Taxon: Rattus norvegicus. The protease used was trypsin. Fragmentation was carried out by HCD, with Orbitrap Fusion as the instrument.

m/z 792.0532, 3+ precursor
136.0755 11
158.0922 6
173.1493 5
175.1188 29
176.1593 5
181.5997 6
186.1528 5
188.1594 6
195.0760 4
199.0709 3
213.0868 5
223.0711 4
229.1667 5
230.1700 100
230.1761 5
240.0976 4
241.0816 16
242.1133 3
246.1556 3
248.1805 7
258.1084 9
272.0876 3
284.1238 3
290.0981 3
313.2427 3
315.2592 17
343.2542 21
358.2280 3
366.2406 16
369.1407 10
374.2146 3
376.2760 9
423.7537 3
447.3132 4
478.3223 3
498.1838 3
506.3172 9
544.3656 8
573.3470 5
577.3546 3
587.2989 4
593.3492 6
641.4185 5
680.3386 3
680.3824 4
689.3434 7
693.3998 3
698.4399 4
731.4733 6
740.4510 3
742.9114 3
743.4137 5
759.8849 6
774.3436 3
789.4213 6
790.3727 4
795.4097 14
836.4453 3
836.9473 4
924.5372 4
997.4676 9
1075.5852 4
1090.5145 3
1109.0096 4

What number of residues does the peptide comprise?
Its length is 17 residues.

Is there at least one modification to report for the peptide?
Yes, specifically a TMT 6/10/11-plex tag on the N-terminus and a TMT 6/10/11-plex tag on K14.

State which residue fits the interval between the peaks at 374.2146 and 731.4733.
The residue matching the gap of 357.2587 is lysine (K) with a TMT 6/10/11-plex tag, residue mass 357.2579.

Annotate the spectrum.
* 175.1188 = y(1) +R
* 374.2146 = y(3) +AQ
* 731.4733 = y(4) +K(+229.16)
* 366.2406 = y(4)^2
* 423.7537 = y(5)^2 +D
* 689.3434 = y(10)^2
* 790.3727 = y(12)^2 +SD
* 343.2542 = b(1) +(+229.16)-I
* 506.3172 = b(2) +Y
* 593.3492 = b(3) +S
* 680.3824 = b(4) +S
* 795.4097 = b(5) +D
* 997.4676 = b(7) +SD
* 158.0922 = y(1)-17
* 680.3386 = y(10)-18^2
* 315.2592 = a(1)
* 478.3223 = a(2)
* 272.0876 = int SSD-18
* 290.0981 = int SSD
* 136.0755 = Imm-Y
* 230.1700 = intact tag

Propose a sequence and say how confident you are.
(+229.16)-IYSSDSDEGSEEDK(+229.16)AQR
Probability: 99%